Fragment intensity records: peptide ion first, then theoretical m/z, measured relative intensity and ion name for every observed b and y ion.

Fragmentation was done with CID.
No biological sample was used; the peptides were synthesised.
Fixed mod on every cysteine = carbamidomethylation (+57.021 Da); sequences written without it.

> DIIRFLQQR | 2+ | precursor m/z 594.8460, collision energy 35
{175.119, 2} "y1"
{229.118, 3} "b2"
{303.178, 3} "y2"
{323.190, 1} "b5²⁺"
{342.202, 1} "b3"
{346.198, 1} "y5²⁺"
{424.248, 2} "y6²⁺"
{431.236, 5} "y3"
{443.761, 1} "b7²⁺"
{480.791, 5} "y7²⁺"
{498.303, 6} "b4"
{507.790, 1} "b8²⁺"
{537.333, 100} "y8²⁺"
{544.320, 7} "y4"
{645.372, 2} "b5"
{691.389, 17} "y5"
{758.456, 7} "b6"
{847.490, 1} "y6"
{886.515, 10} "b7"
{960.574, 1} "y7"
{1014.573, 7} "b8"

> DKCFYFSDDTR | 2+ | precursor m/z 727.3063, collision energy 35
{244.129, 9} "b2"
{276.167, 88} "y2"
{297.130, 1} "y5²⁺"
{370.664, 1} "y6²⁺"
{391.194, 14} "y3"
{404.160, 20} "b3"
{431.184, 1} "b6²⁺"
{452.196, 1} "y7²⁺"
{506.221, 8} "y4"
{525.730, 1} "y8²⁺"
{532.213, 1} "b8²⁺"
{551.228, 17} "b4"
{589.727, 1} "b9²⁺"
{593.253, 36} "y5"
{605.745, 6} "y9²⁺"
{640.250, 1} "b10²⁺"
{669.793, 57} "y10²⁺"
{714.292, 22} "b5"
{740.321, 60} "y6"
{861.360, 16} "b6"
{903.384, 74} "y7"
{948.392, 5} "b7"
{1050.453, 74} "y8"
{1063.419, 20} "b8"
{1178.446, 100} "b9"
{1210.483, 71} "y9"
{1279.494, 1} "b10"

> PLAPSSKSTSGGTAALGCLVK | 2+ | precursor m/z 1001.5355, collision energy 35
{282.181, 1} "b3"
{359.265, 1} "y3"
{379.234, 1} "b4"
{466.266, 1} "b5"
{495.276, 1} "y10²⁺"
{507.267, 1} "b11²⁺"
{519.296, 1} "y4"
{553.298, 1} "b6"
{567.303, 1} "y12²⁺"
{576.317, 4} "y5"
{586.301, 1} "b13²⁺"
{617.827, 1} "y13²⁺"
{657.338, 1} "b15²⁺"
{661.343, 1} "y14²⁺"
{681.393, 3} "b7"
{689.401, 4} "y6"
{713.880, 1} "b16²⁺"
{725.390, 2} "y15²⁺"
{742.391, 1} "b17²⁺"
{760.439, 4} "y7"
{768.425, 3} "b8"
{768.906, 3} "y16²⁺"
{812.422, 2} "y17²⁺"
{822.406, 2} "b18²⁺"
{831.476, 3} "y8"
{860.949, 100} "y18²⁺"
{869.473, 3} "b9"
{878.949, 3} "b19²⁺"
{896.467, 33} "y19²⁺"
{928.483, 6} "b20²⁺"
{932.523, 2} "y9"
{953.009, 5} "y20²⁺"
{956.505, 7} "b10"
{989.545, 2} "y10"
{1013.526, 1} "b11"
{1046.566, 6} "y11"
{1070.548, 1} "b12"
{1133.598, 6} "y12"
{1171.595, 2} "b13"
{1234.646, 6} "y13"
{1242.632, 2} "b14"
{1313.670, 3} "b15"
{1321.678, 15} "y14"
{1426.754, 4} "b16"
{1449.773, 3} "y15"
{1483.775, 1} "b17"
{1536.805, 2} "y16"
{1623.837, 1} "y17"
{1643.806, 1} "b18"
{1720.890, 4} "y18"
{1756.890, 1} "b19"
{1791.927, 1} "y19"

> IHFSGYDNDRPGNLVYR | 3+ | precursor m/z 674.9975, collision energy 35
{199.613, 1} "b3²⁺"
{219.129, 1} "y3²⁺"
{243.129, 1} "b4²⁺"
{251.150, 10} "b2"
{332.692, 1} "y5²⁺"
{338.182, 1} "y2"
{353.171, 1} "b6²⁺"
{361.203, 1} "y6²⁺"
{398.219, 7} "b3"
{437.251, 1} "y3"
{485.251, 1} "b4"
{487.780, 3} "y8²⁺"
{525.220, 1} "b9²⁺"
{542.272, 3} "b5"
{545.294, 2} "y9²⁺"
{550.335, 1} "y4"
{602.315, 10} "y10²⁺"
{603.270, 5} "b10²⁺"
{651.797, 1} "b11²⁺"
{659.829, 4} "y11²⁺"
{664.378, 4} "y5"
{680.307, 1} "b12²⁺"
{705.336, 1} "b6"
{721.399, 1} "y6"
{737.329, 1} "b13²⁺"
{741.360, 2} "y12²⁺"
{769.871, 7} "y13²⁺"
{813.387, 23} "y14²⁺"
{818.452, 1} "y7"
{820.362, 3} "b7"
{843.405, 2} "b15²⁺"
{886.921, 100} "y15²⁺"
{924.937, 1} "b16²⁺"
{934.405, 1} "b8"
{955.451, 2} "y16²⁺"
{974.553, 1} "y8"
{1049.432, 1} "b9"
{1089.580, 1} "y9"
{1203.623, 1} "y10"
{1205.533, 1} "b10"

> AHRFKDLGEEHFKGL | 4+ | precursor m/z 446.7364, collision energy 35
{132.102, 4} "y1"
{159.113, 2} "y3²⁺"
{171.429, 3} "b4³⁺"
{183.106, 3} "b3²⁺"
{189.123, 9} "y2"
{201.120, 11} "y5³⁺"
{209.103, 24} "b2"
{214.127, 2} "b5³⁺"
{232.647, 1} "y4²⁺"
{244.134, 2} "y6³⁺"
{252.470, 1} "b6³⁺"
{256.640, 2} "b4²⁺"
{287.148, 1} "y7³⁺"
{290.164, 2} "b7³⁺"
{301.176, 47} "y5²⁺"
{306.156, 1} "y8³⁺"
{309.172, 2} "b8³⁺"
{317.218, 12} "y3"
{320.688, 51} "b5²⁺"
{343.850, 2} "y9³⁺"
{352.186, 4} "b9³⁺"
{365.698, 56} "y6²⁺"
{378.201, 34} "b6²⁺"
{395.200, 8} "b10³⁺"
{424.891, 32} "y11³⁺"
{430.219, 8} "y7²⁺"
{434.743, 80} "b7²⁺"
{440.886, 5} "b11³⁺"
{458.730, 24} "y8²⁺"
{463.254, 11} "b8²⁺"
{464.287, 52} "y4"
{473.914, 7} "y12³⁺"
{489.909, 11} "b12³⁺"
{512.273, 8} "b4"
{515.272, 61} "y9²⁺"
{525.947, 53} "y13³⁺"
{527.775, 100} "b9²⁺"
{532.607, 63} "b13³⁺"
{551.615, 56} "b14³⁺"
{571.634, 54} "y14³⁺"
{572.785, 34} "y10²⁺"
{592.296, 37} "b10²⁺"
{601.346, 19} "y5"
{636.833, 6} "y11²⁺"
{640.368, 11} "b5"
{660.826, 30} "b11²⁺"
{710.367, 4} "y12²⁺"
{730.388, 4} "y6"
{734.360, 28} "b12²⁺"
{755.395, 8} "b6"
{788.418, 1} "y13²⁺"
{798.408, 1} "b13²⁺"
{856.947, 1} "y14²⁺"
{859.431, 1} "y7"
{868.479, 1} "b7"
{916.452, 5} "y8"
{925.500, 1} "b8"
{1029.536, 1} "y9"
{1054.543, 1} "b9"
{1144.563, 1} "y10"
{1183.585, 1} "b10"

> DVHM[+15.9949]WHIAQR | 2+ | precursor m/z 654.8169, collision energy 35
{215.103, 1} "b2"
{303.178, 2} "y2"
{343.142, 1} "b5²⁺"
{352.162, 7} "b3"
{374.215, 9} "y3"
{468.213, 1} "b7²⁺"
{479.240, 4} "y7²⁺"
{487.299, 11} "y4"
{499.197, 6} "b4"
{547.769, 25} "y8²⁺"
{597.303, 100} "y9²⁺"
{624.358, 23} "y5"
{685.276, 5} "b5"
{810.437, 17} "y6"
{822.335, 7} "b6"
{935.419, 7} "b7"
{957.472, 9} "y7"
{1006.456, 2} "b8"
{1094.531, 1} "y8"
{1134.515, 4} "b9"
{1193.600, 1} "y9"

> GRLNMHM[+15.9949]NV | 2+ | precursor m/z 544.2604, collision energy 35
{214.130, 2} "b2"
{221.132, 1} "b4²⁺"
{232.129, 4} "y2"
{324.136, 1} "y5²⁺"
{327.214, 1} "b3"
{355.182, 15} "b6²⁺"
{379.165, 16} "y3"
{381.157, 1} "y6²⁺"
{428.699, 47} "b7²⁺"
{437.699, 1} "y7²⁺"
{441.257, 6} "b4"
{485.721, 100} "b8²⁺"
{516.224, 14} "y4"
{572.297, 16} "b5"
{647.264, 3} "y5"
{709.356, 39} "b6"
{761.307, 1} "y6"
{856.392, 7} "b7"
{874.391, 3} "y7"
{970.435, 1} "b8"

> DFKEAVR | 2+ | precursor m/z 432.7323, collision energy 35
{175.119, 4} "y1"
{237.637, 1} "y4²⁺"
{260.624, 1} "b4²⁺"
{263.103, 2} "b2"
{274.187, 2} "y2"
{296.142, 1} "b5²⁺"
{301.685, 19} "y5²⁺"
{345.224, 10} "y3"
{375.219, 100} "y6²⁺"
{391.198, 1} "b3"
{474.267, 34} "y4"
{520.240, 3} "b4"
{591.277, 1} "b5"
{602.362, 15} "y5"
{690.346, 2} "b6"
{749.430, 1} "y6"

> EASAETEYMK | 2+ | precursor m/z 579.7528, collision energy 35
{201.087, 7} "b2"
{278.153, 9} "y2"
{288.119, 8} "b3"
{336.157, 1} "y5²⁺"
{359.156, 1} "b4"
{436.197, 2} "y7²⁺"
{441.217, 24} "y3"
{479.713, 22} "y8²⁺"
{488.199, 3} "b5"
{515.232, 6} "y9²⁺"
{589.246, 1} "b6"
{671.307, 100} "y5"
{718.289, 1} "b7"
{800.349, 54} "y6"
{871.387, 13} "y7"
{881.352, 3} "b8"
{958.419, 22} "y8"
{1012.393, 4} "b9"
{1029.456, 2} "y9"

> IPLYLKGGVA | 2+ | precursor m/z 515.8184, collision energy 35
{189.123, 1} "y2"
{211.144, 8} "b2"
{246.145, 1} "y3"
{303.166, 1} "y4"
{324.228, 3} "b3"
{354.208, 1} "y7²⁺"
{364.739, 1} "b6²⁺"
{410.750, 3} "y8²⁺"
{421.760, 1} "b8²⁺"
{431.261, 4} "y5"
{459.276, 100} "y9²⁺"
{471.295, 4} "b9²⁺"
{487.292, 5} "b4"
{544.345, 13} "y6"
{600.376, 4} "b5"
{707.409, 17} "y7"
{728.471, 1} "b6"
{785.492, 1} "b7"
{820.493, 17} "y8"
{842.513, 1} "b8"
{917.545, 5} "y9"
{941.582, 1} "b9"

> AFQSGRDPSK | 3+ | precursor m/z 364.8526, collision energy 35
{117.576, 1} "y2²⁺"
{147.113, 1} "y1"
{166.102, 1} "y3²⁺"
{219.113, 21} "b2"
{223.616, 1} "y4²⁺"
{234.145, 1} "y2"
{301.666, 1} "y5²⁺"
{324.167, 2} "b6²⁺"
{330.177, 3} "y6²⁺"
{331.198, 21} "y3"
{347.171, 18} "b3"
{373.693, 13} "y7²⁺"
{381.680, 11} "b7²⁺"
{434.203, 2} "b4"
{437.723, 100} "y8²⁺"
{446.225, 1} "y4"
{473.723, 3} "b9²⁺"
{491.225, 1} "b5"
{511.257, 12} "y9²⁺"
{602.326, 1} "y5"
{659.347, 1} "y6"
{746.379, 1} "y7"

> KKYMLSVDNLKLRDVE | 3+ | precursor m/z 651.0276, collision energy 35
{247.129, 5} "y2"
{257.197, 4} "b2"
{276.154, 3} "b4²⁺"
{316.174, 1} "y5²⁺"
{362.156, 1} "y3"
{376.212, 3} "b6²⁺"
{380.222, 4} "y6²⁺"
{420.261, 4} "b3"
{436.764, 6} "y7²⁺"
{483.260, 7} "b8²⁺"
{493.785, 20} "y8²⁺"
{518.257, 12} "y4"
{540.281, 7} "b9²⁺"
{551.299, 9} "y9²⁺"
{551.301, 9} "b4"
{596.823, 7} "b10²⁺"
{600.833, 10} "y10²⁺"
{631.341, 23} "y5"
{644.349, 11} "y11²⁺"
{664.385, 4} "b5"
{700.891, 12} "y12²⁺"
{717.413, 5} "b12²⁺"
{751.417, 10} "b6"
{759.436, 14} "y6"
{766.411, 19} "y13²⁺"
{795.463, 5} "b13²⁺"
{847.943, 100} "y14²⁺"
{850.486, 5} "b7"
{852.977, 16} "b14²⁺"
{872.520, 7} "y7"
{902.511, 49} "b15²⁺"
{911.990, 60} "y15²⁺"
{965.512, 9} "b8"
{986.563, 4} "y8"
{1079.555, 3} "b9"
{1101.590, 3} "y9"
{1192.639, 4} "b10"
{1200.658, 1} "y10"
{1287.690, 3} "y11"
{1320.734, 1} "b11"
{1400.774, 1} "y12"
{1531.815, 1} "y13"

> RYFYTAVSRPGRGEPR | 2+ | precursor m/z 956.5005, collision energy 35
{272.172, 3} "y2"
{320.172, 1} "b2"
{401.214, 1} "y3"
{458.236, 6} "y4"
{467.240, 2} "b3"
{555.810, 1} "y10²⁺"
{591.329, 1} "y11²⁺"
{614.337, 1} "y5"
{630.303, 1} "b4"
{649.836, 2} "b11²⁺"
{671.358, 2} "y6"
{723.384, 1} "y13²⁺"
{727.886, 4} "b12²⁺"
{731.351, 1} "b5"
{756.397, 15} "b13²⁺"
{768.411, 8} "y7"
{802.388, 1} "b6"
{820.918, 34} "b14²⁺"
{869.445, 40} "b15²⁺"
{878.450, 100} "y15²⁺"
{901.457, 4} "b7"
{924.512, 13} "y8"
{988.489, 2} "b8"
{1011.544, 1} "y9"
{1110.613, 1} "y10"
{1144.590, 5} "b9"
{1181.650, 2} "y11"
{1241.643, 1} "b10"
{1282.698, 1} "y12"
{1298.664, 2} "b11"
{1445.761, 1} "y13"
{1454.765, 3} "b12"
{1511.787, 8} "b13"
{1592.829, 1} "y14"
{1640.829, 9} "b14"
{1737.882, 1} "b15"
{1755.893, 1} "y15"

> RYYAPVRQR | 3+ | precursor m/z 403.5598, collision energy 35
{152.092, 1} "y2²⁺"
{175.119, 100} "y1"
{230.143, 2} "y3²⁺"
{242.121, 1} "b3²⁺"
{277.640, 1} "b4²⁺"
{279.677, 2} "y4²⁺"
{303.178, 11} "y2"
{320.172, 25} "b2"
{326.166, 7} "b5²⁺"
{328.204, 5} "y5²⁺"
{375.700, 7} "b6²⁺"
{445.254, 23} "y7²⁺"
{453.751, 19} "b7²⁺"
{459.279, 3} "y3"
{483.235, 19} "b3"
{517.780, 11} "b8²⁺"
{526.785, 55} "y8²⁺"
{554.272, 36} "b4"
{558.347, 1} "y4"
{651.325, 1} "b5"
{655.400, 2} "y5"
{726.437, 1} "y6"
{750.393, 2} "b6"
{889.500, 1} "y7"
{906.494, 1} "b7"